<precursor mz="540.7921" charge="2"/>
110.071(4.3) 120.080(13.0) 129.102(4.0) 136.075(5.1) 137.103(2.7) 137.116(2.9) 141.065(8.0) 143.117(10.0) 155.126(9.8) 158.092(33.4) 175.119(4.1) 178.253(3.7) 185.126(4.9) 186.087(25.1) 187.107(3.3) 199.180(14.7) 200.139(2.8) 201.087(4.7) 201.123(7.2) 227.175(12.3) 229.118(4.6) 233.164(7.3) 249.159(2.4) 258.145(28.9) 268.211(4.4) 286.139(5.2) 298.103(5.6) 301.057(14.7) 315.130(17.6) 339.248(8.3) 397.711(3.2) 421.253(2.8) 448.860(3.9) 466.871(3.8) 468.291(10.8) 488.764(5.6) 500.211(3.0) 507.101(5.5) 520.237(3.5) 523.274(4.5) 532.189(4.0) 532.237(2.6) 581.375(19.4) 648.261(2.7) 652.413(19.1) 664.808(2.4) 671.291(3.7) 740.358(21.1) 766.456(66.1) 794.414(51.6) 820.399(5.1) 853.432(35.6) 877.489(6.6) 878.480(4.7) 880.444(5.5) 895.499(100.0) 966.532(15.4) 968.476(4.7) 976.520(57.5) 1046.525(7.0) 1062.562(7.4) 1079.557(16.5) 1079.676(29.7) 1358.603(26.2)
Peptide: NAENAIEALK(+8.01)
Confidence: 0.99
Other possibilities: -
Modified residues: a heavy SILAC label on K10
Monoisotopic mass: 1079.5702 Da
Cleavages seen: 9 of 9
Observed mass: 1079.570 Da
Order not fixed by the main ion series: none
Explained peaks: 137.116 is y1-H2O; 155.126 is y1; 158.092 is a2; 186.087 is b2; 201.087 is int. AE; 268.211 is y2; 298.103 is b3-NH3; 315.130 is b3; 339.248 is y3; 468.291 is y4; 500.211 is b5; 581.375 is y5; 652.413 is y6; 766.456 is y7; 877.489 is y8-H2O; 895.499 is y8; 966.532 is y9

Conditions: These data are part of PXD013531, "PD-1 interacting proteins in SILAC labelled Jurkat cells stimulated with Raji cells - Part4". This one is from Homo sapiens. Recorded for this sample: strain: Jurkat T cells with heavy-labelled Raji B cells; material: PD-1-OST affinity-purified complexes from cell lysate; extract: Strep-Tactin affinity purification. Protease used: trypsin. Mass spectrometer used: Orbitrap Fusion Lumos. Processing: isotope clusters collapsed and converted to charge 1; other peaks left as measured.